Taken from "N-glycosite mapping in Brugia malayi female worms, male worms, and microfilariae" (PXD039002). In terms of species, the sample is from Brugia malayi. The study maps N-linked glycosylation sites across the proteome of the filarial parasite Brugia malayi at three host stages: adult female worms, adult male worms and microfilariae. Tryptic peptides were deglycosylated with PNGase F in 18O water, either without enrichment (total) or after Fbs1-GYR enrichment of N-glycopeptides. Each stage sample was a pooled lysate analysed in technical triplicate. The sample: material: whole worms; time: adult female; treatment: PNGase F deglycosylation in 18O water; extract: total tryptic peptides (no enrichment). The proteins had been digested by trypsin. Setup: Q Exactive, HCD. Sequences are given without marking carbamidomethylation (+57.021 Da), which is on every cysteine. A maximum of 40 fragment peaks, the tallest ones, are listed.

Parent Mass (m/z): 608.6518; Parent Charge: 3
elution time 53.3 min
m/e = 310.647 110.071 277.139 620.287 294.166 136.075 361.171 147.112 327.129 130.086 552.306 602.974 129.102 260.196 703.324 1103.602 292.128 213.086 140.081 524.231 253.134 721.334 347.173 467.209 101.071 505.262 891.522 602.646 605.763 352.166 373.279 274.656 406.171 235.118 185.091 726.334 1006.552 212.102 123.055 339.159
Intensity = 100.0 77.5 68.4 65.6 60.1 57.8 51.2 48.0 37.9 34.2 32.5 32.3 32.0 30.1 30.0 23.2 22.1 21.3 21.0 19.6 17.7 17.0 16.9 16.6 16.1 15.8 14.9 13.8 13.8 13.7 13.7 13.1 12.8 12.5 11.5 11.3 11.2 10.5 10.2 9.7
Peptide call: HRPNDTPDNYQLLLK 99%
Modified residues: none | Error: +0.5 ppm | Order not shown by the fragments: H1-R2, P3-N4, Q11-L12
Ion assignments: {"101.071": "imm(Q)", "110.071": "imm(H)", "129.102": "y(1)-H2O", "130.086": "y(1)-NH3", "136.075": "imm(Y)", "147.112": "y(1)", "185.091": "internal PD-CO", "212.102": "internal PN", "213.086": "internal PD", "253.134": "b(4)(2+)", "260.196": "y(2)", "277.139": "b(2)-NH3", "292.128": "internal YQ", "294.166": "b(2)", "310.647": "b(5)(2+)", "327.129": "internal PND", "352.166": "b(6)-H2O(2+)", "361.171": "b(6)(2+)", "373.279": "y(3)", "406.171": "internal NYQ", "467.209": "b(8)(2+)", "505.262": "b(4)", "524.231": "b(9)(2+)", "552.306": "y(9)(2+)", "602.646": "p-H2O(3+)", "602.974": "p-NH3(3+)", "605.763": "b(10)(2+)", "620.287": "b(5)", "703.324": "b(6)-H2O", "721.334": "b(6)", "726.334": "b(12)(2+)", "891.522": "y(7)", "1006.552": "y(8)", "1103.602": "y(9)"}